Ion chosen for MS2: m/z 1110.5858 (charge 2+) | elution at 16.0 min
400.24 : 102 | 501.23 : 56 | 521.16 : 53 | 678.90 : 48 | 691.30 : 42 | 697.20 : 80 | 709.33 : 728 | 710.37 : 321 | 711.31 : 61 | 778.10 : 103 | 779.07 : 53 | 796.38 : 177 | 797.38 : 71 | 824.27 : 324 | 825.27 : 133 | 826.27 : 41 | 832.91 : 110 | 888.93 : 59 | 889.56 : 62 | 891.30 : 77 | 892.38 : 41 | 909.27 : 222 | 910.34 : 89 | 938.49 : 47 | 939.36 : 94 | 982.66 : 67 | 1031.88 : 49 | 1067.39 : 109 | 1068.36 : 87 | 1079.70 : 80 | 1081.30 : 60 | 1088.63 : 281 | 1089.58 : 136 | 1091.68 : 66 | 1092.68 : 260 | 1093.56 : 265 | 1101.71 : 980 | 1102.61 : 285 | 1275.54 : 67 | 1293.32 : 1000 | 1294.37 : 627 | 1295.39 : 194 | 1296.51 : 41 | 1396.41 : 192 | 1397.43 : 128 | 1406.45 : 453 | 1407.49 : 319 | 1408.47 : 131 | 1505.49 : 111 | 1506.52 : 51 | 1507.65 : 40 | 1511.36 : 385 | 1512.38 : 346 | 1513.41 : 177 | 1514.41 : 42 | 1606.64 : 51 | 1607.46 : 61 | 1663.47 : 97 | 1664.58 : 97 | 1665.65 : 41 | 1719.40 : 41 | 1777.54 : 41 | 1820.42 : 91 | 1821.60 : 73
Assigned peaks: 400.24 [y4]; 501.23 [y5 +T]; 709.33 [y7 +HA]; 824.27 [y8 +D]; 939.36 [y9 +D]; 1067.39 [y10 +K]; 1293.32 [y12 +PE]; 1406.45 [y13 +L]; 1505.49 [y14 +V]; 1606.64 [y15 +T]; 1663.47 [y16 +G]; 888.93 [y17(2+) +L]; 938.49 [y18(2+) +V]; 1396.41 [b14]; 1511.36 [b15 +D]; 1719.40 [b17 +HA]; 691.30 [y7-H2O]; 1275.54 [y12-H2O]; 697.20 [b8-H2O]; 796.38 [b9-H2O]; 909.27 [b10-H2O]; 1101.71 [precursor-H2O(2+)]; 710.37 [y7 isotope]; 797.38 [b9-H2O isotope]; 825.27 [y8 isotope]; 910.34 [b10-H2O isotope]; 1068.36 [y10 isotope]; 1294.37 [y12 isotope]; 1397.43 [b14 isotope]; 1407.49 [y13 isotope]; 1506.52 [y14 isotope]; 1512.38 [b15 isotope]; 1607.46 [y15 isotope]; 1664.58 [y16 isotope]
Match: TGVSVLGTVLPEKDDHATPGAR
Reliability: 0.99
Calculated monoisotopic mass: 2219.1546 Da
Error: +1.1 ppm
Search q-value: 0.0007
Precursor neutral mass: 2219.157 Da

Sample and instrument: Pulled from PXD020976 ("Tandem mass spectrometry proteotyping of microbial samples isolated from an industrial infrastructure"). The enzyme used for digestion was trypsin. Instrument for these spectra: LTQ Orbitrap. MS2 resolution: low (0.5 m/z tolerance).